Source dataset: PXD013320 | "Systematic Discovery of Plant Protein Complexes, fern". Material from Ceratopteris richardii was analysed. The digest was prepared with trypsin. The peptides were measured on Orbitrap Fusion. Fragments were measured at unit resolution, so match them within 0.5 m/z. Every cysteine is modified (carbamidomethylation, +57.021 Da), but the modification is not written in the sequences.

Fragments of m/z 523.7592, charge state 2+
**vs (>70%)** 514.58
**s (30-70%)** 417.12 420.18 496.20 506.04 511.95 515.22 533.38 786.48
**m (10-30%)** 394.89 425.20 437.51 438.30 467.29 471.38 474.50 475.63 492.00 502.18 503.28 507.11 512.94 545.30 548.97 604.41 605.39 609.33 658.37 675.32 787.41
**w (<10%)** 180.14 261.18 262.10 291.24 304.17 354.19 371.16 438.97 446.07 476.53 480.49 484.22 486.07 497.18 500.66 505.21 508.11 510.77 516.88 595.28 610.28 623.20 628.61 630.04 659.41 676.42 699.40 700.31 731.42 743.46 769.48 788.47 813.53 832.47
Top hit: GDSELQLER [0.98]
Mods: none; Elemental formula: C42H71N13O18; Precursor error: -0.1 ppm; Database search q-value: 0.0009; Species: Ceratopteris richardii; Observed mass: 1045.504 Da; Order taken from the database: G1-S3, E8-R9
Assigned peaks:
precursor-H2O++ 514.58
y3 417.12
y5 658.37
y6 787.41
y4 545.30
b5 502.18
y2 304.17
y6 iso1 788.47
b5-H2O 484.22
b7 743.46
b4-H2O 371.16
y5 iso1 659.41
y6-H2O 769.48